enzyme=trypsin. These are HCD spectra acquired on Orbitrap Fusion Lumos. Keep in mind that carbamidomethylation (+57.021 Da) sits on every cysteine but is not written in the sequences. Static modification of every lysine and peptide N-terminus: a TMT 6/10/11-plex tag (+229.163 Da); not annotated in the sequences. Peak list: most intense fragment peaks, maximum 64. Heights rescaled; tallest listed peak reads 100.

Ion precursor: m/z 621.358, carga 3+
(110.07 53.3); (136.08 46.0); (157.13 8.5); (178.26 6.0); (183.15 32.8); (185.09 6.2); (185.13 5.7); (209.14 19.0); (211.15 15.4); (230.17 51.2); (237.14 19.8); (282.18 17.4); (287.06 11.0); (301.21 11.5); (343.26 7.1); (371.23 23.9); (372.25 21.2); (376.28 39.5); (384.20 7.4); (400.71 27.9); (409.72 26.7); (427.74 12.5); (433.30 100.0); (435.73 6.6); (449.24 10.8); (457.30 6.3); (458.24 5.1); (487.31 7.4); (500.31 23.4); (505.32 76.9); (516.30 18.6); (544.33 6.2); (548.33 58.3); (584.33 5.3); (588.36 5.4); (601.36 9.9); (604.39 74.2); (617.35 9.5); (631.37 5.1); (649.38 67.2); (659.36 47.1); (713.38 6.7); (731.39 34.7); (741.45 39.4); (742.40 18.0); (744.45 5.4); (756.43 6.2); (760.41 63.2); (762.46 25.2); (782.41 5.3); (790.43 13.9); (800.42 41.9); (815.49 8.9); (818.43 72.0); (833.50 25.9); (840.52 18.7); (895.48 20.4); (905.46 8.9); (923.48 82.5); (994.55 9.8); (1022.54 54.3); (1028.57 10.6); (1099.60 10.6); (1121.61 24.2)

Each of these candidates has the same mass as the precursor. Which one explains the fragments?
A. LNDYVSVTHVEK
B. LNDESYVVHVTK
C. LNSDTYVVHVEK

C, peptide LNSDTYVVHVEK. Tally of matched b and y ions: 9 for A, 4 for B and 14 for C.

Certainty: 99%
Peak assignments: 110.07 [imm H], 136.08 [imm Y], 209.14 [VH-CO internal], 230.17 [cleaved tag], 237.14 [VH internal], 343.26 [b1], 371.23 [y4^2], 376.28 [y1], 457.30 [b2], 487.31 [y2-H2O], 505.32 [y2], 544.33 [b3], 604.39 [y3], 631.37 [a4], 659.36 [b4], 741.45 [y4], 742.40 [b5-H2O], 760.41 [b5], 840.52 [y5], 895.48 [a6], 905.46 [b6-H2O], 923.48 [b6], 994.55 [a7], 1022.54 [b7], 1121.61 [b8]